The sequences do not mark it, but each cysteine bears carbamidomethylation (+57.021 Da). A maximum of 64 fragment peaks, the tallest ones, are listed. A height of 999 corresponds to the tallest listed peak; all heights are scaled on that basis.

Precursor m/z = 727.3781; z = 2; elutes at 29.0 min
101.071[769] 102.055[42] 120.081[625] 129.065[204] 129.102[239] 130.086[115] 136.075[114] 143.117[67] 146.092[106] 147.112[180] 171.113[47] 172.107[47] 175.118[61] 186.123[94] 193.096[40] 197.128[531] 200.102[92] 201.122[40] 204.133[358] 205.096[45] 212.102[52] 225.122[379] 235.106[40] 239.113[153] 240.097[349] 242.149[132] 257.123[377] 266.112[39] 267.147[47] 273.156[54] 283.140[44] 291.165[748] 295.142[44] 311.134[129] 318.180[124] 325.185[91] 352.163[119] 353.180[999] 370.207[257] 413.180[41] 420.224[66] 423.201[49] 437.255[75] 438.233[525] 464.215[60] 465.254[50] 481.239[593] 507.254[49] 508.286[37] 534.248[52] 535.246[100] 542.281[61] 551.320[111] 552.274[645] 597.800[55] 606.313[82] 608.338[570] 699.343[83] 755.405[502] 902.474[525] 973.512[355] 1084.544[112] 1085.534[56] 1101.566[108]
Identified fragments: 101.071 immonium Q | 120.081 immonium F | 129.102 y1-H2O | 130.086 y1-NH3 | 143.117 internal-GL-CO | 147.112 y1 | 171.113 internal-GL | 172.107 internal-QA-CO | 186.123 y2-H2O | 197.128 a2 | 200.102 internal-QA | 204.133 y2 | 205.096 internal-FG | 225.122 b2 | 235.106 internal-FS | 242.149 internal-IQ | 257.123 internal-QQ | 267.147 internal-FF-CO | 273.156 y3-H2O | 291.165 y3 | 295.142 internal-FF | 318.180 internal-FGL | 325.185 a3 | 352.163 internal-FFG | 353.180 b3 | 370.207 internal-IQQ | 420.224 y4-H2O | 423.201 internal-AFFG | 438.233 y4 | 464.215 b4-NH3 | 481.239 b4 | 535.246 b5-NH3 | 542.281 y10-H2O²⁺ | 551.320 y5 | 552.274 b5 | 606.313 y11-H2O²⁺ | 608.338 y6 | 699.343 b6 | 755.405 y7 | 902.474 y8 | 973.512 y9 | 1084.544 y10-NH3 | 1101.566 y10
Matches:
1) [Gln->pyro-Glu]-QIQQAFFGLFSGK (confident)
Mods: cyclisation to pyroglutamate on the N-terminus
Theoretical neutral mass: 1452.7402 Da
Error: +1.0 ppm
Explained intensity: 86%
Bonds covered: 11 of 12
Precursor neutral mass: 1452.742 Da

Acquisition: The proteins underwent trypsin digestion. Data were collected with HCD fragmentation on Q Exactive HF.